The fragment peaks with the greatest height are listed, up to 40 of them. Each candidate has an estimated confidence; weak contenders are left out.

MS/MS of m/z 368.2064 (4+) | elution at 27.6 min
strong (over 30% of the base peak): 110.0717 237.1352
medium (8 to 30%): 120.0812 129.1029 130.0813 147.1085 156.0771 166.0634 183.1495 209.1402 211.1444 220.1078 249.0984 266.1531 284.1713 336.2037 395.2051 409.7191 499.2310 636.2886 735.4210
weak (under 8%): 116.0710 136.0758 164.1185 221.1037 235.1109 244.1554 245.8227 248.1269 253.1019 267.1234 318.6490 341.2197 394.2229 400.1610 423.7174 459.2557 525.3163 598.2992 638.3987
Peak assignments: [(284.1713, "y2 +HK"), (525.3163, "y4 +IQ"), (638.3987, "y5 +L"), (245.8227, "y6+++ +P"), (237.1352, "b2 +VH"), (336.2037, "b3 +V"), (598.2992, "b5 +FD"), (129.1029, "y1-H2O"), (394.2229, "y3-H2O"), (395.2051, "y3-NH3"), (209.1402, "a2"), (183.1495, "internal-PL-CO"), (211.1444, "internal-PL"), (400.1610, "internal-FDH"), (499.2310, "internal-HVFD"), (110.0717, "imm(H)"), (120.0812, "imm(F)")]
Sequence: VHVFDHPLIQHK
Conf.: 99%
Mods: none
Formula: C69H104N20O16
Theoretical neutral mass: 1468.7939 Da
Explained intensity: 61%
Protein match: Uracil phosphoribosyltransferase (upp, P67395)
Species: Staphylococcus aureus
Measured neutral mass: 1468.796 Da

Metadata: The study compares protein extraction methods for metaproteomics of reclaimed water biofilms. Six methods (B-PER, RIPA, PreOmics, SDS, AllPrep, Urea) were tested on a mixed culture of four bacteria, and the best four were then applied to non-chlorinated and chlorinated treated wastewater effluent biofilms. Proteins were subjected to digestion with trypsin. The mass spectrometer used for acquisition was Q Exactive HF.